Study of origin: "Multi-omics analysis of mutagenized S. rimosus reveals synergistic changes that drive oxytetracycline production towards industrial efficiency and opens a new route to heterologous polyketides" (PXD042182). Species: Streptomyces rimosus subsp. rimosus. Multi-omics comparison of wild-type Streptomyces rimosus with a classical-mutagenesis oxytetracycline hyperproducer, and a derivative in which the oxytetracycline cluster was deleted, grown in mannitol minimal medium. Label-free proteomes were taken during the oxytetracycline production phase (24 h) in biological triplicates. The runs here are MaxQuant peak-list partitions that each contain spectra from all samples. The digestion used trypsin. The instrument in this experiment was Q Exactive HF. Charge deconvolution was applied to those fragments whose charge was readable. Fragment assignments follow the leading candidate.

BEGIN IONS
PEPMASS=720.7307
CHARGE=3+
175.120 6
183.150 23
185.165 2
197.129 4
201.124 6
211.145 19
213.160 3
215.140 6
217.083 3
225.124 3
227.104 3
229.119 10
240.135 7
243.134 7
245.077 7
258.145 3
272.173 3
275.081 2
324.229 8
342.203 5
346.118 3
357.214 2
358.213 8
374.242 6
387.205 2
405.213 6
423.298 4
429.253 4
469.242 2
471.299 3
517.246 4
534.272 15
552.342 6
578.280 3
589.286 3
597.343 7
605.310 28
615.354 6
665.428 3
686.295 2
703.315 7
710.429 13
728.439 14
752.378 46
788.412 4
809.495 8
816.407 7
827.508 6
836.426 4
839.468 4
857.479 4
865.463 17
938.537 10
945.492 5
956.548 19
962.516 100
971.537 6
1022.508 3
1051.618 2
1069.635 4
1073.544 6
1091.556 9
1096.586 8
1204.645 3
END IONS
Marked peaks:
374.242 y3
534.272 y4
605.310 y5
752.378 y6
865.463 y7
962.516 y8
1091.556 y9
1204.645 y10
258.145 b2
405.213 b3
615.354 b5
728.439 b6
827.508 b7
956.548 b8
1069.635 b9
357.214 y3-NH3
517.246 y4-NH3
945.492 y8-NH3
1073.544 y9-H2O
240.135 b2-H2O
387.205 b3-H2O
597.343 b5-H2O
710.429 b6-H2O
809.495 b7-H2O
938.537 b8-H2O
1051.618 b9-H2O
183.150 PL-CO internal
185.165 IV-CO internal
201.124 VE-CO internal
211.145 PL internal
213.160 IV internal
215.140 EL-CO internal
225.124 EL-H2O internal
227.104 EP internal
229.119 VE internal
243.134 EL internal
275.081 C[Carbamidomethyl]N internal
324.229 PLI internal
342.203 IVE internal
346.118 AC[Carbamidomethyl]N internal
358.213 FPL internal
423.298 PLIV internal
429.253 PLFA internal
471.299 FPLI internal
552.342 PLIVE internal
589.286 PLFAC[Carbamidomethyl] internal
665.428 PLIVEL internal
Peptide: EKFPLIVELEPLFAC[Carbamidomethyl]NLK, probability 99%
PTMs: carbamidomethylation on C15
Elemental formula: C102H162N22O27S
Share of listed intensity explained: 87%
Cleavages seen: 13 of 17
Taxon: Streptomyces rimosus
Observed mass: 2159.170 Da
Residues whose order the peaks leave open: E1-K2, P4-L5, N16-K18